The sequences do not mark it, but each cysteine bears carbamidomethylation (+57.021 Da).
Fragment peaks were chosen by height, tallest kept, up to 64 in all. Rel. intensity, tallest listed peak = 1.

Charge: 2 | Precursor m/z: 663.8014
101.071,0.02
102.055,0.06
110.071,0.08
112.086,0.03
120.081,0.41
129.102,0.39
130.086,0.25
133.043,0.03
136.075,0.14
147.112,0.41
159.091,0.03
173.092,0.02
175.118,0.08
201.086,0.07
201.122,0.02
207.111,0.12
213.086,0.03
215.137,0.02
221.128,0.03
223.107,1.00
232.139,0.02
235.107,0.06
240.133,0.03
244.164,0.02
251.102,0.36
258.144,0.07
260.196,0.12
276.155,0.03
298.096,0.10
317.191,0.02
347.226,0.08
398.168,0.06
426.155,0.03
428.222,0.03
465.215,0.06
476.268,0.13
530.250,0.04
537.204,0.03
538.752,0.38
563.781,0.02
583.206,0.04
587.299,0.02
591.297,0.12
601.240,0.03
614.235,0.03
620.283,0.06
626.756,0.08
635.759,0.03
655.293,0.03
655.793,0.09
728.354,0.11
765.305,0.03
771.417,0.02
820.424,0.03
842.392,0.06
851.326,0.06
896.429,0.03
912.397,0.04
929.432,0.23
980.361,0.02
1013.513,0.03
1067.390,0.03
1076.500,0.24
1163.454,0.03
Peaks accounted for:
* 147.112 = y1 +K
* 260.196 = y2 +L
* 347.226 = y3 +S
* 476.268 = y4 +E
* 591.297 = y5 +D
* 728.354 = y6 +H
* 842.392 = y7 +N
* 929.432 = y8 +S
* 465.215 = y8++
* 1076.500 = y9 +F
* 538.752 = y9++
* 620.283 = y10++ +Y
* 251.102 = b2 +SY
* 398.168 = b3 +F
* 851.326 = b7
* 980.361 = b8 +E
* 1067.390 = b9 +S
* 129.102 = y1-H2O
* 130.086 = y1-NH3
* 912.397 = y8-NH3
* 1163.454 = b10-NH3
* 223.107 = a2
* 655.293 = precursor-NH3++
* 201.122 = SL internal
* 207.111 = FS-CO internal
* 235.107 = FS internal
* 102.055 = immonium E
* 110.071 = immonium H
* 120.081 = immonium F
* 136.075 = immonium Y
Possible peptides:
1) SYFSNHDESLK	99%
Modifications: none; Chemical formula: C58H83N15O21; Monoisotopic mass: 1325.5888 Da; Precursor error: -0.4 ppm; Intensity explained: 80%; Measured neutral mass: 1325.588 Da

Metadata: The sample comes from Homo sapiens. Sample conditions: strain: K562; treatment: none (nuclear proteome); extract: nuclear extract, FASP digest; method: label-free, SAX fractionation; fraction: SAX pH 8. Enzyme: trypsin. The data were collected using HCD fragmentation.